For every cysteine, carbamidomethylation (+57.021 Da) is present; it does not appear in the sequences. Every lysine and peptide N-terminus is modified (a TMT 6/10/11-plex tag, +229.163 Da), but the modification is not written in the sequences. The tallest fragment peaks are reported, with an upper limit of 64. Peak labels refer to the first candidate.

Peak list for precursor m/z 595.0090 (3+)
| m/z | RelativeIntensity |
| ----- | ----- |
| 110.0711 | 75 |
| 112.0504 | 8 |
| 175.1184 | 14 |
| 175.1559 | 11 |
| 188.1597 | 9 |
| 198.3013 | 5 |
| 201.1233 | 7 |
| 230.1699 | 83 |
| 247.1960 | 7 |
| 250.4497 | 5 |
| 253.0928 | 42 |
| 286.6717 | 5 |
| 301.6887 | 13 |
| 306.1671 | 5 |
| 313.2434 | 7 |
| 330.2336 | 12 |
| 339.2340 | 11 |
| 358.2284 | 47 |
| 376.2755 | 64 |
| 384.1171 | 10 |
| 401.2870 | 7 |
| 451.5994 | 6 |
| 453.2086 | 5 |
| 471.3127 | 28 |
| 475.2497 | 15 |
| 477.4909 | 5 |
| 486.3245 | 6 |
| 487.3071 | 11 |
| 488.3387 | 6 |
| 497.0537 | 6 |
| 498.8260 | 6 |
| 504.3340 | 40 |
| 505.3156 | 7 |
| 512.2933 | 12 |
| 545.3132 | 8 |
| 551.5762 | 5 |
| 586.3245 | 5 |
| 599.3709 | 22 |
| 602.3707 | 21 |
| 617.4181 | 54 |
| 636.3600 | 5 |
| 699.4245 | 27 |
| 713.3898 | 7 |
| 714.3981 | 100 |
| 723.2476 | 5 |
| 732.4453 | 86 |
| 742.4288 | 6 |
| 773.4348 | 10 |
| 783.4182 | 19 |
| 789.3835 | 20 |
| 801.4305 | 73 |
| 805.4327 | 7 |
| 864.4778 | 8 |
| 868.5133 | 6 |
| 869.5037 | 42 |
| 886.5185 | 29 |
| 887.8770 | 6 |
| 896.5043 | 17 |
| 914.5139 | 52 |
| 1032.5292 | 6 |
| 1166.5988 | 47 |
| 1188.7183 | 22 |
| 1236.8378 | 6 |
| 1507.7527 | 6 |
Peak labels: {"y1 +K": 376.2755, "y2 +Q": 504.3340, "y3 +L": 617.4181, "y4 +D": 732.4453, "y5 +H": 869.5037, "b1 +Q": 358.2284, "b2 +L": 471.3127, "b3 +Q": 599.3709, "b4 +D": 714.3981, "b5 +S": 801.4305, "b6 +L": 914.5139, "b8 +HD": 1166.5988, "y2-H2O": 486.3245, "y2-NH3": 487.3071, "b5-H2O": 783.4182, "b6-H2O": 896.5043, "a1": 330.2336, "a5": 773.4348, "a6": 886.5185, "int. SL": 201.1233, "int. HD": 253.0928, "int. DSLH": 453.2086, "imm H": 110.0711, "whole tag": 230.1699}
Ranking:
#1 QLQDSLHDLQK (99%)
Bond coverage: 10 of 10
Residues whose order the peaks leave open: none

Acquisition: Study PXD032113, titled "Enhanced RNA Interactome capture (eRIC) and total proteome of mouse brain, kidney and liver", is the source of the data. The sample comes from Mus musculus. Experimental condition: strain: C57BL/6J; genotype: wild type. Protein digestion was performed with trypsin. Run on Orbitrap Fusion Lumos.